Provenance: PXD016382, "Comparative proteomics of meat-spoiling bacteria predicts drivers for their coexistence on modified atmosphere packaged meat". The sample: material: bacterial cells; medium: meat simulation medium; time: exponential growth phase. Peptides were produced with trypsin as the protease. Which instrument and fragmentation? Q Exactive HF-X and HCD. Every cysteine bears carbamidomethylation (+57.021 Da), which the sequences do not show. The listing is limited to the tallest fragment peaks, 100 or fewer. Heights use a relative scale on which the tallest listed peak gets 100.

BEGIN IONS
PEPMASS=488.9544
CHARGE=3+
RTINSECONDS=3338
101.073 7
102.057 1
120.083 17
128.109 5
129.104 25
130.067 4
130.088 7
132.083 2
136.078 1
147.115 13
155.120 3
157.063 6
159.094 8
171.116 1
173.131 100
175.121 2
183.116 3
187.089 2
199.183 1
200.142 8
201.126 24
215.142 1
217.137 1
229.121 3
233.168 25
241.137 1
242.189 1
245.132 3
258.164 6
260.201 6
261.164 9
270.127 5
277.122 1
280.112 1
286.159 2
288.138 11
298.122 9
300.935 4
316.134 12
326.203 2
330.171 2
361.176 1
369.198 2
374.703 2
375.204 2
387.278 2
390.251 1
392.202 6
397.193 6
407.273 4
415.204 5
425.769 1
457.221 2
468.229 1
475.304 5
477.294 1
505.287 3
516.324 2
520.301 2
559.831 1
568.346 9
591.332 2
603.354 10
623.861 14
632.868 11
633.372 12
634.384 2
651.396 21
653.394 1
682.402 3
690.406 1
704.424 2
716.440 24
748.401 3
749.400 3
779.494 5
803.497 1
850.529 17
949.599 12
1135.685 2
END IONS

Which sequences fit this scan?
TVEWVAKPFFLK
Conf.: high

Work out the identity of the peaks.
a2 at 173.131, y1-H2O at 129.104, b2 at 201.126, y5 at 651.396, imm F at 120.083, y7 at 850.529, y10-H2O 2+ at 623.861, y1 at 147.115, internal EW at 316.134, y8 at 949.599, y10 2+ 13C at 633.372, y10 2+ at 632.868, internal EW-CO at 288.138, internal EW-H2O at 298.122, y9 2+ at 568.346, internal AK at 200.142, imm W at 159.094, y1-NH3 at 130.088, internal PFF at 392.202, internal WV-CO at 258.164, y2 at 260.201, internal VEW-H2O at 397.193, y6 at 779.494, y8 2+ at 475.304, internal VEW at 415.204, y3 at 407.273, y11 2+ at 682.402, internal VE at 229.121, internal PF at 245.132, b2-H2O at 183.116, internal PFFL at 505.287, b3 at 330.171, internal WV at 286.159, internal KPFF at 520.301, y5 2+ at 326.203, y9 at 1135.685, internal VA at 171.116, y7 2+ at 425.769, imm E at 102.057, y9-NH3 2+ at 559.831, y6 2+ at 390.251, y2-H2O at 242.189, internal PF-CO at 217.137
Likely co-fragmented peptide: FIISELVR/2 at m/z 488.80, with y1 at 175.121, b2 at 261.164, y3 at 387.278, y4 at 516.324, y5 at 603.354, y6 at 716.440